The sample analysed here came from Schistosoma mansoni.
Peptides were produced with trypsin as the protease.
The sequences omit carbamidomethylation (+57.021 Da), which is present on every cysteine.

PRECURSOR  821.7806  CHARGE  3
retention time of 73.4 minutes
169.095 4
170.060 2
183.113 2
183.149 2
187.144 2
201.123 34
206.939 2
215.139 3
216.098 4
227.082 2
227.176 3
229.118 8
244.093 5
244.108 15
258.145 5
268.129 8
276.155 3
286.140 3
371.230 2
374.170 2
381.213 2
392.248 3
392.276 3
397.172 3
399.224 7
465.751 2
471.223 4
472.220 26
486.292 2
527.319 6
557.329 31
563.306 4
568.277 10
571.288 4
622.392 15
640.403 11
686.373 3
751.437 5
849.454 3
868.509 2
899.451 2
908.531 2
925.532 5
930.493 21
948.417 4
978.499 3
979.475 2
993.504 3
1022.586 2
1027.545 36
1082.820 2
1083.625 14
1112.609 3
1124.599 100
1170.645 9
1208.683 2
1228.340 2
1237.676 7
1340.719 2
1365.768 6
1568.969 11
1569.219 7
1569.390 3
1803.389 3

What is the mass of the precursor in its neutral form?
2462.320 Da [(m/z − 1.00728) × 3].

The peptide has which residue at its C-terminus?
Lysine [K].

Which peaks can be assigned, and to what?
* 169.095 = internal PA
* 187.144 = internal TI-CO
* 201.123 = a2
* 215.139 = internal TI
* 229.118 = b2
* 244.108 = internal WG
* 258.145 = y2-H2O
* 268.129 = internal GVE-H2O
* 276.155 = y2
* 286.140 = internal GVE
* 371.230 = y3-H2O
* 374.170 = internal PFE
* 399.224 = internal PSTI
* 465.751 = y8 2+
* 471.223 = internal PPFE
* 472.220 = b4
* 527.319 = internal PSTIK
* 557.329 = y5
* 568.277 = internal PPPFE
* 571.288 = b5
* 640.403 = internal PSTIKL
* 686.373 = y6
* 930.493 = y8
* 1027.545 = y9
* 1124.599 = y10
* 1237.676 = y11
* 1365.768 = y12

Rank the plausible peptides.
1) DIWGVEPSTIKLPPPFEPAIEK, probable, 95%

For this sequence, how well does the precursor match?
Calc. m/z 821.7772, error +4.2 ppm.

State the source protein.
Alpha-1,4 glucan phosphorylase (A0A3Q0KNL7), residues 819 to 840.

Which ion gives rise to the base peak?
m/z 1124.599: y10, the last 10 residues (PPPFEPAIEK), charge 1+.